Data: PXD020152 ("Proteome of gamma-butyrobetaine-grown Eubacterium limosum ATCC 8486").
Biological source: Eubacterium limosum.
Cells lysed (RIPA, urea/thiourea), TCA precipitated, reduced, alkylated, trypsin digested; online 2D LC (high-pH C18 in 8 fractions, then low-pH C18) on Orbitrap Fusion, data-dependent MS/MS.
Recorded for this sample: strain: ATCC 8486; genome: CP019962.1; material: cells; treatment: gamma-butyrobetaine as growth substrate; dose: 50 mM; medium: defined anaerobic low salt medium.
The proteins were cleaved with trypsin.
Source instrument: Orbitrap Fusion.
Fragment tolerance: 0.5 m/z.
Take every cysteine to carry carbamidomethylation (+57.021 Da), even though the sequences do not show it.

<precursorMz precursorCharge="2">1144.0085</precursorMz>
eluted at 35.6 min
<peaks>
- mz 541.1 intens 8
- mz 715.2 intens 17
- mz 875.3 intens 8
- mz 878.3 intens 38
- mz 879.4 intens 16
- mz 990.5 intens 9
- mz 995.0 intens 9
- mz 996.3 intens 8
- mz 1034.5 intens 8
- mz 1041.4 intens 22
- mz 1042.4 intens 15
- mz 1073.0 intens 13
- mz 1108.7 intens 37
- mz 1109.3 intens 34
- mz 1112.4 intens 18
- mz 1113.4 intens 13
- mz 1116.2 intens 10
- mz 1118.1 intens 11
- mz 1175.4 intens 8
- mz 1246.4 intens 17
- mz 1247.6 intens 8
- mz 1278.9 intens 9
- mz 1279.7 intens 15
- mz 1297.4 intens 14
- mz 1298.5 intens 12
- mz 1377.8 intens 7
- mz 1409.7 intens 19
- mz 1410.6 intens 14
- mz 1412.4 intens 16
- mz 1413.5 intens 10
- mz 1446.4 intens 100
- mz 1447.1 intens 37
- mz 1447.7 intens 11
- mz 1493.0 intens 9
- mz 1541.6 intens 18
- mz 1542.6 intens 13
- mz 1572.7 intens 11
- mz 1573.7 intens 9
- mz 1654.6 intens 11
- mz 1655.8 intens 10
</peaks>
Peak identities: 878.3 -> y6; 1041.4 -> y7; 1409.7 -> b12; 1112.4 -> y8; 1541.6 -> y12; 715.2 -> y5; 1246.4 -> b11; 1412.4 -> y11; 879.4 -> y6+i; 1042.4 -> y7+i; 1297.4 -> y10; 1410.6 -> b12+i; 1542.6 -> y12+i; 1113.4 -> y8+i; 1298.5 -> y10+i; 1654.6 -> y13; 1572.7 -> b13; 1655.8 -> y13+i; 1413.5 -> y11+i; 1573.7 -> b13+i; 990.5 -> b8; 1175.4 -> b10; 875.3 -> b7
Peptide: YIDQLLEDGQAYYCFCTK (prob. 0.90)
PTMs: only the fixed ones; Chemical formula: C102H147N23O33S2; Bonds covered: 8 of 17; Protein's organism: Eubacterium limosum; Neutral mass: 2286.002 Da; Order not fixed by the main ion series: Y1-L5, G9-Q10, C14-K18